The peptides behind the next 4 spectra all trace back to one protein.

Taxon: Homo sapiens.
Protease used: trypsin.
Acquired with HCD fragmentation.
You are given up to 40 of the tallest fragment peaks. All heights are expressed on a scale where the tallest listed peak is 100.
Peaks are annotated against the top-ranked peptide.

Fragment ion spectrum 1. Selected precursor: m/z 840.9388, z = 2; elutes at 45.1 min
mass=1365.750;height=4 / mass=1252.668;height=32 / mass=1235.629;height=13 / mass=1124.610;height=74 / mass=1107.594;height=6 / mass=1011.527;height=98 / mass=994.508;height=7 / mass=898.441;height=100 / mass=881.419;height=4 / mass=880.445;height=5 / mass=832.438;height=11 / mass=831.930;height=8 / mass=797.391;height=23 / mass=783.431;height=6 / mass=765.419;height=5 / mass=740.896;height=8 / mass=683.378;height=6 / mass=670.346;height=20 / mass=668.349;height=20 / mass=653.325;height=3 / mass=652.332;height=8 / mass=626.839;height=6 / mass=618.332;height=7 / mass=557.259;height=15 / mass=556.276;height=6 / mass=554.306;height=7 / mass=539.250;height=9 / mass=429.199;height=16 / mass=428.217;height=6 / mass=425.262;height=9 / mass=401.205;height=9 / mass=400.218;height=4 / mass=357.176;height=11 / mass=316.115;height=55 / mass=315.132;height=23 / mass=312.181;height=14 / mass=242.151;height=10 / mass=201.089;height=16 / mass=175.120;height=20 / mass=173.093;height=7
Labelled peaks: 175.120 = y1 +R | 312.181 = y2 +H | 425.262 = y3 +L | 554.306 = y4 +E | 668.349 = y5 +N | 797.391 = y6 +E | 898.441 = y7 +T | 1011.527 = y8 +L | 1124.610 = y9 +L | 1252.668 = y10 +Q | 626.839 = y10 2+ | 1365.750 = y11 +L | 683.378 = y11 2+ | 740.896 = y12 2+ +N(+0.98) | 201.089 = b2 +AE | 316.115 = b3 +N(+0.98) | 429.199 = b4 +L | 557.259 = b5 +Q | 670.346 = b6 +L | 783.431 = b7 +L | 881.419 = y7-NH3 | 994.508 = y8-NH3 | 1107.594 = y9-NH3 | 1235.629 = y10-NH3 | 618.332 = y10-NH3 2+ | 539.250 = b5-H2O | 652.332 = b6-H2O | 653.325 = b6-NH3 | 765.419 = b7-H2O | 173.093 = a2 | 401.205 = a4 | 831.930 = parent-H2O 2+ | 242.151 = internal-LQ | 357.176 = internal-N(+0.98)LQ | 832.438 = parent-H2O 2+ M+1
Ranked matches:
- AEN(+0.98)LQLLTENELHR (prob. 0.99)

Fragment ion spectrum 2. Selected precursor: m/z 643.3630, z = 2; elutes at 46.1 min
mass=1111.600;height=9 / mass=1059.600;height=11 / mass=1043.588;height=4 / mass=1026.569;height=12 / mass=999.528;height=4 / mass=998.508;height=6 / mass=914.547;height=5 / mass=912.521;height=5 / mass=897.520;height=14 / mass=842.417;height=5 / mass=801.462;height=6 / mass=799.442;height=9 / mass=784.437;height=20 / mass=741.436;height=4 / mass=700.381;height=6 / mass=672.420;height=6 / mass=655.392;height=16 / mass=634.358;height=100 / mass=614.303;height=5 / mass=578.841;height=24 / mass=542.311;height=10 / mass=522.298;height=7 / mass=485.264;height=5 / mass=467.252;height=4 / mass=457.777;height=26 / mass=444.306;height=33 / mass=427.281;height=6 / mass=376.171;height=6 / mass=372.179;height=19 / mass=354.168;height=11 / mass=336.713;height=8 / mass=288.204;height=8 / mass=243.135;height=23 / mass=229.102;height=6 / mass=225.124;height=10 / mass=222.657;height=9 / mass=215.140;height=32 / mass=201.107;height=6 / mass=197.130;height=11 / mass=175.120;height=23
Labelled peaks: 175.120 = y1 +R | 288.204 = y2 +L | 444.306 = y3 +R | 672.420 = y5 +LD | 336.713 = y5 2+ | 801.462 = y6 +E | 914.547 = y7 +L | 457.777 = y7 2+ | 1043.588 = y8 +E | 522.298 = y8 2+ | 578.841 = y9 2+ +L | 243.135 = b2 +EL | 372.179 = b3 +E | 485.264 = b4 +L | 614.303 = b5 +E | 842.417 = b7 +LD | 1111.600 = b9 +RL | 427.281 = y3-NH3 | 542.311 = y4-NH3 | 655.392 = y5-NH3 | 784.437 = y6-NH3 | 897.520 = y7-NH3 | 1026.569 = y8-NH3 | 225.124 = b2-H2O | 354.168 = b3-H2O | 467.252 = b4-H2O | 215.140 = a2 | 634.358 = parent-H2O 2+
Ranked matches:
- ELELELDRLR (prob. 0.99)

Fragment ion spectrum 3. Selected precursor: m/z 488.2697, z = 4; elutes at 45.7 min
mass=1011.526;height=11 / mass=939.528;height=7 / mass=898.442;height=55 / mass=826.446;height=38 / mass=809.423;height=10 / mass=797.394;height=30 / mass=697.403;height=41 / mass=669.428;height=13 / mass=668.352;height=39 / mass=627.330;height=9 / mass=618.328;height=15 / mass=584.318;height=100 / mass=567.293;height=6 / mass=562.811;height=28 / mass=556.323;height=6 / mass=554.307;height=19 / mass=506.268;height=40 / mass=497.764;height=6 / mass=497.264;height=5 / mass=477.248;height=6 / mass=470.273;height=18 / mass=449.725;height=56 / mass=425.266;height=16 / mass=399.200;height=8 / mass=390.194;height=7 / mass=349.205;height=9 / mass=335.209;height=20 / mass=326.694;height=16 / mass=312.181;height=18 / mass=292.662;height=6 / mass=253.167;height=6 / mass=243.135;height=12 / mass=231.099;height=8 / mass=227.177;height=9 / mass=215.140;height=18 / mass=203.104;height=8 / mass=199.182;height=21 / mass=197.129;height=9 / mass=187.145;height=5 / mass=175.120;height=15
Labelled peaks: 175.120 = y1 +R | 312.181 = y2 +H | 425.266 = y3 +L | 554.307 = y4 +E | 668.352 = y5 +N | 797.394 = y6 +E | 399.200 = y6 2+ | 898.442 = y7 +T | 449.725 = y7 2+ | 1011.526 = y8 +L | 506.268 = y8 2+ | 562.811 = y9 2+ +L | 627.330 = y10 2+ +Q(+0.98) | 470.273 = b4 | 584.318 = b5 +N | 292.662 = b5 2+ | 697.403 = b6 +L | 349.205 = b6 2+ | 826.446 = b7 +Q(+0.98) | 939.528 = b8 +L | 390.194 = y6-H2O 2+ | 497.264 = y8-H2O 2+ | 618.328 = y10-H2O 2+ | 253.167 = b2-NH3 | 567.293 = b5-NH3 | 809.423 = b7-NH3 | 556.323 = a5 | 187.145 = internal-LT-CO | 197.129 = internal-LT-H2O | 199.182 = internal-LL-CO | 203.104 = internal-TE-CO | 215.140 = internal-LT | 227.177 = internal-LL | 231.099 = internal-TE | 243.135 = internal-LQ(+0.98) | 497.764 = y8-H2O 2+ M+1
Ranked matches:
- LRAENLQ(+0.98)LLTENELHR (prob. 0.99)

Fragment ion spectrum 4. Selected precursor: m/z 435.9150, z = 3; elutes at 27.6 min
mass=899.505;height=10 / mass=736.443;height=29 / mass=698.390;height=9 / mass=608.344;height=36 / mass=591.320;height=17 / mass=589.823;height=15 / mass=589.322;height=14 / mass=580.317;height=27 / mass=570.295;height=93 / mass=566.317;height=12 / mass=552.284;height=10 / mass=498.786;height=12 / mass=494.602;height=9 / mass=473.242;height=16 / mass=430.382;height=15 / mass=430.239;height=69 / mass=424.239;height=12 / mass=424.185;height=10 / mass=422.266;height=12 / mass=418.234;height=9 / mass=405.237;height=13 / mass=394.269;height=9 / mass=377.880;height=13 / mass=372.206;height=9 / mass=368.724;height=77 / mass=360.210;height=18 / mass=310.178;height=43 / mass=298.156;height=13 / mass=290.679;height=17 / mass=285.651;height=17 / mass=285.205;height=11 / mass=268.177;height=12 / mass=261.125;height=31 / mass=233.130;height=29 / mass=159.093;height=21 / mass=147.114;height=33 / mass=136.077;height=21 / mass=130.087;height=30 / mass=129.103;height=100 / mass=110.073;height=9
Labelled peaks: 147.114 = y1 +K | 310.178 = y2 +Y | 473.242 = y3 +Y | 570.295 = y4 +P | 285.651 = y4 2+ | 698.390 = y5 +K | 589.322 = y8 2+ +RHW | 285.205 = b2 +KR | 422.266 = b3 +H | 608.344 = b4 +W | 736.443 = b5 +K | 368.724 = b5 2+ | 498.786 = b7 2+ +PY | 580.317 = b8 2+ +Y | 129.103 = y1-H2O | 130.087 = y1-NH3 | 552.284 = y4-H2O | 268.177 = b2-NH3 | 405.237 = b3-NH3 | 591.320 = b4-NH3 | 360.210 = b5-NH3 2+ | 394.269 = a3 | 430.239 = parent-NH3 3+ | 233.130 = internal-PY-CO | 261.125 = internal-PY | 110.073 = imm(H) | 136.077 = imm(Y) | 159.093 = imm(W) | 589.823 = y8 2+ M+1
Ranked matches:
- KRHWKPYYK (prob. 0.99)

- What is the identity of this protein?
  Protein HEXIM1 (HEXIM1, O94992).

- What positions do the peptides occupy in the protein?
  KRHWKPYYK (161-169), ELELELDRLR (324-333), LRAENLQLLTENELHR (332-347), AENLQLLTENELHR (334-347).

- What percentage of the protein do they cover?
  Sequence coverage: 33/359 residues, 9%.